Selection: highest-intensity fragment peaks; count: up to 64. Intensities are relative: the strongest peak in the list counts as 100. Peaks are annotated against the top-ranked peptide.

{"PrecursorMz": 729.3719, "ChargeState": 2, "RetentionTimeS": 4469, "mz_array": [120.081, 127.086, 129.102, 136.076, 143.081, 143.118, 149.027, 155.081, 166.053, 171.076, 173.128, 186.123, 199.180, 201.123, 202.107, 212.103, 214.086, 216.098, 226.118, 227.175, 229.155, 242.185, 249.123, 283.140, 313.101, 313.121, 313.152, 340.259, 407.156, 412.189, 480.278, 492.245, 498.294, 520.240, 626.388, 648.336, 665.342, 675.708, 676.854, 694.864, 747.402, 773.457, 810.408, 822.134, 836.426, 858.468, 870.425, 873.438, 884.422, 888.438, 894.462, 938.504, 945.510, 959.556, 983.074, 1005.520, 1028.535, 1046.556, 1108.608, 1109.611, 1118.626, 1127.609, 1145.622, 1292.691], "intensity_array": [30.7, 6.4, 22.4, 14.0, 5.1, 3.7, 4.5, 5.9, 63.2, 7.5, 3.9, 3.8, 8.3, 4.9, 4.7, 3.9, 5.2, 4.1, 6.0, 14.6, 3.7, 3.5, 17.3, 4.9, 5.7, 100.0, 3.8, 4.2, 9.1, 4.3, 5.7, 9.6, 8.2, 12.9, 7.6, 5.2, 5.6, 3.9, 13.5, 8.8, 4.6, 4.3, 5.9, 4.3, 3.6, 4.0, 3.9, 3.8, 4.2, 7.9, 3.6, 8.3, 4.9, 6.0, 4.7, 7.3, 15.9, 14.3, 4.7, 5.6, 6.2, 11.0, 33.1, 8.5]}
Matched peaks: y2 = 313.121 | y1 = 166.053 | b11 = 1145.622 | immonium F = 120.081 | y2-CH4SO = 249.123 | b10-H2O = 1028.535 | b10 = 1046.556 | immonium Y = 136.076 | b5 = 520.240 | b11-H2O = 1127.609 | a5 = 492.245 | b4 = 407.156 | b12 = 1292.691 | y8 = 938.504 | PLSTV internal = 498.294 | y7 = 810.408 | y10 isotope = 1109.611 | b6 = 648.336 | b9 = 945.510 | LS internal = 201.123 | y10 = 1108.608 | y3 = 412.189 | b8 = 858.468 | LS-CO internal = 173.128 | LK internal = 242.185
Assignment: GEYGLKPLSTVFM(ox)
Estimated confidence: 0.99
Modified residues: oxidation on M13; Chemical formula: C67H104N14O20S; Precursor mass error: +1.4 ppm; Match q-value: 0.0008; Protein match: Ubiquitin-like protein ISG15 (ISG15, P05161); Position in protein: 138-150; Organism: Homo sapiens; Precursor neutral mass: 1456.729 Da

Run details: The sample was sourced from Homo sapiens. Sample conditions: extract: HLA-I bound peptides (immunoprecipitation). Was there a digestion step? No, the peptides were measured without protease treatment. The instrument was Orbitrap Fusion Lumos, and the fragmentation method was HCD.